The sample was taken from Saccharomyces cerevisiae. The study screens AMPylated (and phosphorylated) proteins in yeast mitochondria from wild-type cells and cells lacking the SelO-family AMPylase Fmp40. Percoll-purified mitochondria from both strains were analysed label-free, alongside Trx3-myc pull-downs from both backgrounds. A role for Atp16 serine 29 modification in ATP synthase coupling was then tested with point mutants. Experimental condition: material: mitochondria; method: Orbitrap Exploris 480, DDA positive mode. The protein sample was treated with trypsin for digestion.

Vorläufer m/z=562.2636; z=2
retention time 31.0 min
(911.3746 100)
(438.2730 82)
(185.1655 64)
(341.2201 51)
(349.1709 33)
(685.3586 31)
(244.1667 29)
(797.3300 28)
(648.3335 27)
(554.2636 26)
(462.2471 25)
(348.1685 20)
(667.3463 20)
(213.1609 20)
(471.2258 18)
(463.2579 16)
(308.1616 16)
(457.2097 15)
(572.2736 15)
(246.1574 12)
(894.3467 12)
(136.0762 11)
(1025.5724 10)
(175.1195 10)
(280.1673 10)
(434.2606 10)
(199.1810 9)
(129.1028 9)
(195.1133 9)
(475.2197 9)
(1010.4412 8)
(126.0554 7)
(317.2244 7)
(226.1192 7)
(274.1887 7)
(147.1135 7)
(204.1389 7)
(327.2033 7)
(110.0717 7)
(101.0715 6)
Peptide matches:
1. LVNC(mmts)SVSEAR, 99%
Monoisotopic mass: 1122.5162 Da | Precursor mass error: -3.1 ppm | Backbone bonds with an ion: 6 of 9 | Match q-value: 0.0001 | Protein's organism: Saccharomyces cerevisiae
Ions assigned:
(911.3746 100) y8
(438.2730 82) ?
(185.1655 64) a2
(341.2201 51) ?
(349.1709 33) ?
(685.3586 31) ?
(244.1667 29) ?
(797.3300 28) y7
(648.3335 27) y6
(554.2636 26) ?
(462.2471 25) ?
(348.1685 20) ?
(667.3463 20) ?
(213.1609 20) b2
(471.2258 18) ?
(463.2579 16) ?
(308.1616 16) ?
(457.2097 15) ?
(572.2736 15) ?
(246.1574 12) y2
(894.3467 12) y8-NH3
(136.0762 11) ?
(1025.5724 10) ?
(175.1195 10) y1
(280.1673 10) ?
(434.2606 10) ?
(199.1810 9) ?
(129.1028 9) ?
(195.1133 9) ?
(475.2197 9) ?
(1010.4412 8) y9
(126.0554 7) ?
(317.2244 7) ?
(226.1192 7) ?
(274.1887 7) ?
(147.1135 7) ?
(204.1389 7) ?
(327.2033 7) b3
(110.0717 7) ?
(101.0715 6) ?